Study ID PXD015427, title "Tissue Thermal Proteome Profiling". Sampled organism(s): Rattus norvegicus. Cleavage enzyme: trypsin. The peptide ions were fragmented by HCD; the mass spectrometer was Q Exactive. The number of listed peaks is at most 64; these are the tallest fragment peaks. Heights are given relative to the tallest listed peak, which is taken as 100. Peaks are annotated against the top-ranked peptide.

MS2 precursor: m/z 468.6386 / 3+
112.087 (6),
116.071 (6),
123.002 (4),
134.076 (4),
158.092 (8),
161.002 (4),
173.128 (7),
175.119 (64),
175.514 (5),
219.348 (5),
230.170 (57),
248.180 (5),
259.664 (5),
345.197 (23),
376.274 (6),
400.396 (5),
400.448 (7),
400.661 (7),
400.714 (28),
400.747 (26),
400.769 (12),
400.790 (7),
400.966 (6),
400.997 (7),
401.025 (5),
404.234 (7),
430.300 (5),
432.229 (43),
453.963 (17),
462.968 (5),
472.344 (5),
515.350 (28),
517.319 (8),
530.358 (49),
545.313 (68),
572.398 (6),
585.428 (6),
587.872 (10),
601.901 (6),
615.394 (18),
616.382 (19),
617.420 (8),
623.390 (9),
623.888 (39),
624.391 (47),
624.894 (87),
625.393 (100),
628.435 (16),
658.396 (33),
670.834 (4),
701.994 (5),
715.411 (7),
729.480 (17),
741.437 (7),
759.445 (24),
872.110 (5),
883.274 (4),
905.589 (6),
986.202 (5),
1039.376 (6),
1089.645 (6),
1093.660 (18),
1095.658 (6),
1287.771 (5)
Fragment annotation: imm. R-NH3 at 112.087, y1-NH3 at 158.092, y1 at 175.119, whole tag at 230.170, b1 at 345.197, a2 at 404.234, y5++ at 430.300, b2 at 432.229, y2-NH3 at 515.350, a3 at 517.319, y7++ at 530.358, b3 at 545.313, int(TLK(+229.16)) at 572.398, b7++ at 615.394, y3-NH3 at 628.435, b4 at 658.396, y4-NH3 at 729.480, b5-H2O at 741.437, b5 at 759.445
Best match: (+229.16)-DSLLTLK(+229.16)R (prob. 99%)
Mods: a TMT 6/10/11-plex tag on the N-terminus and a TMT 6/10/11-plex tag on K7
Molecular formula: C57[13C]8H116N14[15N]2O17
Calculated monoisotopic mass: 1402.8913 Da
Matched intensity: 45%
Bonds covered: 6 of 7
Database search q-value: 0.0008
Protein: Intersectin-1 (Itsn1, Q9WVE9)
Residues: 562-569
Neutral mass: 1402.894 Da